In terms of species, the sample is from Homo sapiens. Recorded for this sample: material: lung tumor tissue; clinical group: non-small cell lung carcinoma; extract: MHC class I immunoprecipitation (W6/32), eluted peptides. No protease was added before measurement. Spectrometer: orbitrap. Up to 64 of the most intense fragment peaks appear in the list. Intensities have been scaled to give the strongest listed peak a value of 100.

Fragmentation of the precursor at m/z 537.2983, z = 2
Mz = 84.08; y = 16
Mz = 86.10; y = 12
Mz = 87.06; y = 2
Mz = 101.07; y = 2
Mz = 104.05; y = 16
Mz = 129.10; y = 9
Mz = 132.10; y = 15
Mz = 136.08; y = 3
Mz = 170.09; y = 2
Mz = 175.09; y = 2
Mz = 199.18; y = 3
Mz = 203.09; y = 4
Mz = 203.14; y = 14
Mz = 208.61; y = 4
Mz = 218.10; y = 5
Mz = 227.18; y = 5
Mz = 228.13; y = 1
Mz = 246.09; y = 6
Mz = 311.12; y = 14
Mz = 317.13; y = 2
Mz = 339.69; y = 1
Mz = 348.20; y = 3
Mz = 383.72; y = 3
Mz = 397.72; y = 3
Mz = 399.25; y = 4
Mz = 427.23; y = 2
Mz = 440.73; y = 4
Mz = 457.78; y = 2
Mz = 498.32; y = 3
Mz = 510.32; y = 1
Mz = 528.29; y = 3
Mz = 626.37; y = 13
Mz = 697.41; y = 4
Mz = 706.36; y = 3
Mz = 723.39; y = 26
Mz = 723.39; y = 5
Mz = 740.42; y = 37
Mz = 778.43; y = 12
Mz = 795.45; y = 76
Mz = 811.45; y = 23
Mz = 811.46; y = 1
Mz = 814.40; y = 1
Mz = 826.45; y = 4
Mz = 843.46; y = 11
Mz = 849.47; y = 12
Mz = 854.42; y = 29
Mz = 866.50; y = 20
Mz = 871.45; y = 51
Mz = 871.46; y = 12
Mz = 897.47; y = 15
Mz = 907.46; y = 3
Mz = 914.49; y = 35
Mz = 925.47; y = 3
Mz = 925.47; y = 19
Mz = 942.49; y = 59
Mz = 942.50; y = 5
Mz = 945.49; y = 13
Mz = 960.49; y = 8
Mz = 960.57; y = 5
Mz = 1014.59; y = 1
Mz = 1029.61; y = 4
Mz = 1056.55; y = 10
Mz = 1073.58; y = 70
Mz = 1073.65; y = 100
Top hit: KNRVQNMAL - 0.99
Formula: C44H80N16O13S
Error: +0.8 ppm
Share of listed intensity explained: 30%
Order taken from the database: N2-R3
Fragment annotation:
| m/z | ion |
|---|---|
| 740.42 | b6 |
| 854.42 | b7-NH3 |
| 723.39 | b6-NH3 |
| 925.47 | b8-NH3 |
| 84.08 | imm K-NH3 |
| 104.05 | imm M |
| 132.10 | y1 |
| 203.14 | y2 |
| 626.37 | b5 |
| 945.49 | y8 |
| 86.10 | imm L/I |
| 871.46 | b7 |
| 843.46 | a7 |
| 942.50 | b8 |
| 399.25 | b3 |
| 498.32 | b4 |
| 528.29 | p-H2O²⁺ |
| 427.23 | b7-H2O²⁺ |
| 317.13 | internal NMA |
| 87.06 | imm N |
| 101.07 | imm Q |